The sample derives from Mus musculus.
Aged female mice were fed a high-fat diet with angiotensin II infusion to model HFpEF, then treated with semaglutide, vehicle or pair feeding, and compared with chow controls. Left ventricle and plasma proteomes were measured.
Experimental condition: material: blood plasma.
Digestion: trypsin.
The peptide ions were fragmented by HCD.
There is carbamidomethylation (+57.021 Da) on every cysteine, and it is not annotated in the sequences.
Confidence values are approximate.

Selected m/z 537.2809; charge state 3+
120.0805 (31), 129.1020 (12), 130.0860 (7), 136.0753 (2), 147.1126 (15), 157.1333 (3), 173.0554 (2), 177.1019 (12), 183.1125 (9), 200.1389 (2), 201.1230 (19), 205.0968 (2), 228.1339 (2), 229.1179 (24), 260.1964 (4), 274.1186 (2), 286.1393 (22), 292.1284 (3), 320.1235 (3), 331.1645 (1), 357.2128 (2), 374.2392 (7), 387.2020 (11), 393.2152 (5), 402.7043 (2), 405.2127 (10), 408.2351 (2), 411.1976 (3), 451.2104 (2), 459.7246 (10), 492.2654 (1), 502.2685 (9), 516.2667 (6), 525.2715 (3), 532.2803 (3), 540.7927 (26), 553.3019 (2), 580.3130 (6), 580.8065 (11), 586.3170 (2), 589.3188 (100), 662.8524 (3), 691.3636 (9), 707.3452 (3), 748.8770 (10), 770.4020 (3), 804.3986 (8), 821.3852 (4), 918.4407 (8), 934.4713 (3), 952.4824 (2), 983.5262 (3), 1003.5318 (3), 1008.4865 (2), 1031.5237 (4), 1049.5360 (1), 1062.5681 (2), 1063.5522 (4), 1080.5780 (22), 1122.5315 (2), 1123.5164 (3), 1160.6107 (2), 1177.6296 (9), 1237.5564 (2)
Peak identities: 120.0805 is imm F | 129.1020 is y(1)-H2O | 130.0860 is y(1)-NH3 | 147.1126 is y(1) | 173.0554 is internal DG | 177.1019 is internal GF-CO | 200.1389 is internal NL-CO | 201.1230 is a(2) | 205.0968 is internal GF | 228.1339 is internal NL | 229.1179 is b(2) | 260.1964 is y(2) | 286.1393 is b(3) | 320.1235 is internal DGF | 357.2128 is y(3)-NH3 | 374.2392 is y(3) | 408.2351 is internal PPGR | 492.2654 is y(9)^2+ | 532.2803 is y(10)-NH3^2+ | 540.7927 is y(10)^2+ | 580.3130 is y(11)-H2O^2+ | 580.8065 is y(11)-NH3^2+ | 586.3170 is y(5) | 589.3188 is y(11)^2+ | 662.8524 is y(12)^2+ | 691.3636 is y(13)^2+ | 748.8770 is y(14)^2+ | 770.4020 is y(7) | 983.5262 is y(9) | 1062.5681 is y(10)-H2O | 1063.5522 is y(10)-NH3 | 1080.5780 is y(10) | 1160.6107 is y(11)-NH3 | 1177.6296 is y(11)
Assignment: LDGFPPGRPSPDNLK (confidence 99%)
Formula: C72H112N20O22 | Share of listed intensity explained: 75% | Observed mass: 1608.821 Da | Residues the ladder does not order: G7-R8, P9-S10, P11-D12